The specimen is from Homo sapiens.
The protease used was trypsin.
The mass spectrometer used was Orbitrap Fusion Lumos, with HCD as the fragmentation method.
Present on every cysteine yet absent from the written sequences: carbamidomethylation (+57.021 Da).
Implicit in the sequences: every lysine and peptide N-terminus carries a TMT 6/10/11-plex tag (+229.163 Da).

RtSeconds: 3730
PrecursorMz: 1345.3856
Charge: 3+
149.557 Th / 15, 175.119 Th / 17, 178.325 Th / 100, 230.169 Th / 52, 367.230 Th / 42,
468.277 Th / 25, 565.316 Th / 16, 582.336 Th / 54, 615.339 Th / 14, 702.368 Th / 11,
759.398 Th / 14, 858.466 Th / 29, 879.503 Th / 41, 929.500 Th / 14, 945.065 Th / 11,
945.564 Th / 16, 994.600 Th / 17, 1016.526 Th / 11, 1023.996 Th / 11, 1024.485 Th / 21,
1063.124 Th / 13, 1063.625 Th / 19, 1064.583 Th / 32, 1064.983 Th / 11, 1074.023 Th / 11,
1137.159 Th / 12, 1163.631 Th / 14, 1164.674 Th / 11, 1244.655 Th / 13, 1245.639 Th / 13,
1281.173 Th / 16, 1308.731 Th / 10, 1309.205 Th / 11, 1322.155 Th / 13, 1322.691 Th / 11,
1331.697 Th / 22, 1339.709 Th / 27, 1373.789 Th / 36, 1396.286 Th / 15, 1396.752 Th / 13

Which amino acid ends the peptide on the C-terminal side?
Arginine (R)

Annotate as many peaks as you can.
175.12	y1 +R
582.34	y6
879.50	y9 +PSI
1064.58	y11 +GQ
1163.63	y12 +V
1373.79	y14 +PI
945.07	y17 2+ +GKT
994.60	y18 2+ +V
1063.12	y19 2+ +H
1308.73	y24 2+
367.23	b1 +H
468.28	b2 +T
615.34	b3 +F
702.37	b4 +S
759.40	b5 +G
858.47	b6 +V
929.50	b7 +A
1016.53	b8 +S
1244.66	b10 +VE
1331.70	b11 +S
1024.00	b18 2+
565.32	y6-NH3
1322.69	b22-NH3 2+
1339.71	p-NH3 3+
230.17	intact tag
945.56	y17 2+ M+1
1063.63	y19 2+ M+1

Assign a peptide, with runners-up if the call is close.
HTFSGVASVESSSGEAFHVGKTPIVGQPSIPGGPVR, 99%

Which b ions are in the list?
b1, b2, b3, b4, b5, b6, b7, b8, b10, b11 and b18.

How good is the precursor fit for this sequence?
The computed m/z is 1345.3882; the error is therefore -1.9 ppm.

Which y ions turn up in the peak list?
y1, y6, y9, y11, y12, y14, y17, y18, y19 and y24.